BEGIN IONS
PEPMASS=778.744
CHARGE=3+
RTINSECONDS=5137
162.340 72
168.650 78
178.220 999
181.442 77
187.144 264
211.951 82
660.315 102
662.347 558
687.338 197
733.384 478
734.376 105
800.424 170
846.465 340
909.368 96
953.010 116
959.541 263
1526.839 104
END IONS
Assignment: VAC[+57.0215]ETVAK[+114.0429]TGMILLAGEITSR
Probability: 90%
Mods: carbamidomethylation on C3 and a diglycine remnant of ubiquitin on K8
Elemental formula: C98H172N28O33S2
Theoretical neutral mass: 2333.2083 Da
Share of listed intensity explained: 42%
Bond coverage: 5 of 20
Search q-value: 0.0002
Protein match: S-adenosylmethionine synthase isoform type-2 (MAT2A, P31153)
Protein positions: 54-74
Precursor neutral mass: 2333.210 Da
Annotation: 660.32 = b6, 662.35 = y6, 733.38 = y7, 846.47 = y8, 959.54 = y9

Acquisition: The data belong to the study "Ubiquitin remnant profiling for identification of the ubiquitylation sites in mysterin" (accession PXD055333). Organism of origin: Homo sapiens. The sample: strain: HEK293T; material: cells; genotype: mysterin RING finger and ATPase mutant (H4014N/K2426A/K2775A) overexpression; extract: K-ε-GG ubiquitin remnant peptide enrichment. Digested with trypsin. Tandem mass spectra were obtained on Orbitrap Fusion Lumos by means of HCD fragmentation.